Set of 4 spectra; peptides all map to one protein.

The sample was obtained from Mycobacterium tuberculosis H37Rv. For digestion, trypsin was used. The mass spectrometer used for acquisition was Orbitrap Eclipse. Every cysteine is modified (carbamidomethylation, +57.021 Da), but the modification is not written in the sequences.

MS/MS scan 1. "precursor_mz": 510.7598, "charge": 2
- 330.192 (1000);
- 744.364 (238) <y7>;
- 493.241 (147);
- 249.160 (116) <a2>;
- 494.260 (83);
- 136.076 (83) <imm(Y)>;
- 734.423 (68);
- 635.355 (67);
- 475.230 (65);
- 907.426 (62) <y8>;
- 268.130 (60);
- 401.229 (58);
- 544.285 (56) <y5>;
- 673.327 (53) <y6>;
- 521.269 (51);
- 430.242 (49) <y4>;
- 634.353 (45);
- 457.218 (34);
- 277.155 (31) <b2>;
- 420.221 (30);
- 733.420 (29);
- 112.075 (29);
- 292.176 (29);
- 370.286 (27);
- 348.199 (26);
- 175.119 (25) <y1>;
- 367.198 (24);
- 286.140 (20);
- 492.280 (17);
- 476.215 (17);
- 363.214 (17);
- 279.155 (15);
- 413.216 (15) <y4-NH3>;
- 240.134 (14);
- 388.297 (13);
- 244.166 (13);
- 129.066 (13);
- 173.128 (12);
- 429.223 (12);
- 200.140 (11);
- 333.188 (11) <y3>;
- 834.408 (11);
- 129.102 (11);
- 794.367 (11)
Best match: LYAENPSAR
How sure: almost certain, 99%

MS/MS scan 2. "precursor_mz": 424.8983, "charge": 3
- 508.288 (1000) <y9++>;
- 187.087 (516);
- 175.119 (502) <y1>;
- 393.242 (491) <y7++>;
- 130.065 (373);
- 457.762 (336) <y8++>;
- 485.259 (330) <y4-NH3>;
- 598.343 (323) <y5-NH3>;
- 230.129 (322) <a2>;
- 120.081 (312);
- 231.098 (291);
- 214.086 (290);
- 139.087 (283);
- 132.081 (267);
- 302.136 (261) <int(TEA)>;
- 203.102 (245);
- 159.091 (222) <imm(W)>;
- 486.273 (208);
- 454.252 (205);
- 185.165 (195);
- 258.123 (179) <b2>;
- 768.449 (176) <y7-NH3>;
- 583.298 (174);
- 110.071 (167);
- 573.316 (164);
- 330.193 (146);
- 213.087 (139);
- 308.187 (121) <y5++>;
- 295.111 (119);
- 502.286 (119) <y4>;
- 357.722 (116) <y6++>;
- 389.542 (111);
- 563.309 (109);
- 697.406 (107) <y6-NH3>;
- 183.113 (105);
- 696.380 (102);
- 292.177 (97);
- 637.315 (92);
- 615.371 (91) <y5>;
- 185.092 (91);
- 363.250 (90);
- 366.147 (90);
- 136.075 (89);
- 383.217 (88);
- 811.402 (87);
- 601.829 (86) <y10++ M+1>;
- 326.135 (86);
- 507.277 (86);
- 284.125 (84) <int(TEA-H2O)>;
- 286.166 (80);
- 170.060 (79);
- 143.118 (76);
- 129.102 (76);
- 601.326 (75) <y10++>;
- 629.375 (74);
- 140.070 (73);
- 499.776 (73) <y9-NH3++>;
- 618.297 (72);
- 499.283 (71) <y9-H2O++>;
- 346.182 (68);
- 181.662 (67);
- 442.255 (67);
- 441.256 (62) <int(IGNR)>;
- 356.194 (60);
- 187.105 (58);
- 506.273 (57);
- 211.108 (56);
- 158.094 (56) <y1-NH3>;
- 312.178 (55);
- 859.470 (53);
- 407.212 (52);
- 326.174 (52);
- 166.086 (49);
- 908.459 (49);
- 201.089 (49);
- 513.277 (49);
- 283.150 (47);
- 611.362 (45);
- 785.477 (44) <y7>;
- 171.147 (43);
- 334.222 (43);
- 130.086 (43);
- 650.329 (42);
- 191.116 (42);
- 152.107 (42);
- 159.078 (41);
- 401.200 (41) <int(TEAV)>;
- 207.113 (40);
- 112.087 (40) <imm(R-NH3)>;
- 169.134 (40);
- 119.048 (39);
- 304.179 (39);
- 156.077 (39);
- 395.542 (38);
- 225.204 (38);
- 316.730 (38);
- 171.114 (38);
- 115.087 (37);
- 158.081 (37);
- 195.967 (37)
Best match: AWTEAVIGNRR
How sure: almost certain, 99%

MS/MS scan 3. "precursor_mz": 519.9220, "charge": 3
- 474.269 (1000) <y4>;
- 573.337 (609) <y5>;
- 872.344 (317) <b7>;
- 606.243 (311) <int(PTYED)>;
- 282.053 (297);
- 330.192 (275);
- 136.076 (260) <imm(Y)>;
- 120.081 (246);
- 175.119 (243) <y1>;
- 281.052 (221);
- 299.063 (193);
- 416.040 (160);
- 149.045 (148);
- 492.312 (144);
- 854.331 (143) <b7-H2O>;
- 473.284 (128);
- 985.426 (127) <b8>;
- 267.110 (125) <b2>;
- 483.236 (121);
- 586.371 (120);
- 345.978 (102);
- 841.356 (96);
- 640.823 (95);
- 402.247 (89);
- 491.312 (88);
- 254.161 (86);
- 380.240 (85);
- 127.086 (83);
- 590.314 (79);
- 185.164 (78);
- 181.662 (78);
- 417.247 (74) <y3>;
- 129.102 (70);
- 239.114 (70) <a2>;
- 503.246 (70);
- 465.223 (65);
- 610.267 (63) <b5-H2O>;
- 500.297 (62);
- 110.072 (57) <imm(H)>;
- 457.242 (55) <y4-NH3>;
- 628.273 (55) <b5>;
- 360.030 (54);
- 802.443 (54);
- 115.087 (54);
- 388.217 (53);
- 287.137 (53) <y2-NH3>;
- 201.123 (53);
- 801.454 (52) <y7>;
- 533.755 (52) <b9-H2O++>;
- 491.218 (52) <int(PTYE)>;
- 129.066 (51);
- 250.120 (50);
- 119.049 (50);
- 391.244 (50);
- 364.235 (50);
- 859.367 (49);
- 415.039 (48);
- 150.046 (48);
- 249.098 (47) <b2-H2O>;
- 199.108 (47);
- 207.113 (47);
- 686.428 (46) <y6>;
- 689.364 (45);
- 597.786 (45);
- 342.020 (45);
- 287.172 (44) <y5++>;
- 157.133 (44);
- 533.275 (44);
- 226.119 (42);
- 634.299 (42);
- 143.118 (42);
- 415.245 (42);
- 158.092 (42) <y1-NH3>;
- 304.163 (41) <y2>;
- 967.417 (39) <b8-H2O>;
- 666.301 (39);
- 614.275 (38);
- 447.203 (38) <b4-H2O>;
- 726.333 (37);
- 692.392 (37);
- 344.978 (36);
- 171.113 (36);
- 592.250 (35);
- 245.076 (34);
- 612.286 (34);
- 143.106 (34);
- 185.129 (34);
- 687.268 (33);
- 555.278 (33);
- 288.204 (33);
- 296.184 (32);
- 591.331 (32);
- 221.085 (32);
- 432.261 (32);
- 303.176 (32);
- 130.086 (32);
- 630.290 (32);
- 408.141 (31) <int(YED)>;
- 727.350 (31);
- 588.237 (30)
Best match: EHPTYEDIVGLER
How sure: almost certain, 99%

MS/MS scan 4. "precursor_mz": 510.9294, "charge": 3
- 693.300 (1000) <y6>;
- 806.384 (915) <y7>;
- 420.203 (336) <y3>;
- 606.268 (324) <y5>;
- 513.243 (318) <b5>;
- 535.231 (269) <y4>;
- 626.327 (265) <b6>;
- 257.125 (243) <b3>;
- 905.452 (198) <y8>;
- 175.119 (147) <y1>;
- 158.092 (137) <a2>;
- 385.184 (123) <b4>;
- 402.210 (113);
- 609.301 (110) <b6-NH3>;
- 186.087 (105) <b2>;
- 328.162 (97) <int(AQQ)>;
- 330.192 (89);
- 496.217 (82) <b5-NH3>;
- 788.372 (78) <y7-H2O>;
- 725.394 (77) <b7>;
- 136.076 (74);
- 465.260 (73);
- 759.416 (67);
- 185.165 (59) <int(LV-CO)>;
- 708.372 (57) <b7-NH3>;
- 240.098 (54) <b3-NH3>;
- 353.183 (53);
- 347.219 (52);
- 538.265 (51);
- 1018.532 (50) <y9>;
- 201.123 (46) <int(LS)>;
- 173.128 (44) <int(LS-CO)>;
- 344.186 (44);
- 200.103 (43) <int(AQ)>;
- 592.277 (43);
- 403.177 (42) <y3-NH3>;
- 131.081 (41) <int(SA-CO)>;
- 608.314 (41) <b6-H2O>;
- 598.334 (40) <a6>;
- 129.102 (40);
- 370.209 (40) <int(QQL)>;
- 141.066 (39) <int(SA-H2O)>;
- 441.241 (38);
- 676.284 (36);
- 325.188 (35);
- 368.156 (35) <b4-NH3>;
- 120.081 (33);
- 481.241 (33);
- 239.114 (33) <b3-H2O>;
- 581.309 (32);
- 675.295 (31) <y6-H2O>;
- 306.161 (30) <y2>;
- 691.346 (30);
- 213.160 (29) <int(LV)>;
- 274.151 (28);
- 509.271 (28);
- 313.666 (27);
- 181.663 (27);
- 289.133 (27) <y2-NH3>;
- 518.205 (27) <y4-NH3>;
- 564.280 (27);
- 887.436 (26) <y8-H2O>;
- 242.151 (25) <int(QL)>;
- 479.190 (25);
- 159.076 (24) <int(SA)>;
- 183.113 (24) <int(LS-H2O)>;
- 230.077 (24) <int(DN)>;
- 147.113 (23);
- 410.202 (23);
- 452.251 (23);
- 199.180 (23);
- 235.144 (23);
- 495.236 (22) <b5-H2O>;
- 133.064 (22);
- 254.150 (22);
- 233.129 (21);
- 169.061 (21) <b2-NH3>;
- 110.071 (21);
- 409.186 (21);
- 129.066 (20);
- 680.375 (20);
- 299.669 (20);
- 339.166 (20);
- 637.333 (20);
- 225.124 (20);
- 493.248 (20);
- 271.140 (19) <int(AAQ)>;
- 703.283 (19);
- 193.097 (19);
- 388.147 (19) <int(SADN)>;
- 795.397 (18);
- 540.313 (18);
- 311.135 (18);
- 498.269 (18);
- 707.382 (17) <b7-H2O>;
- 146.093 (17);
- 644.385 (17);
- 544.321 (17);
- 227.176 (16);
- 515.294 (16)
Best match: NAAQQLVLSADNMR
How sure: almost certain, 99%

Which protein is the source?
ESX-1 secretion-associated protein EspB (espB, P9WJD9).

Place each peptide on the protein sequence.
NAAQQLVLSADNMR (44-57), EHPTYEDIVGLER (222-234), LYAENPSAR (235-243), AWTEAVIGNRR (442-452).

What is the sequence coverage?
47 out of 460 residues (10%).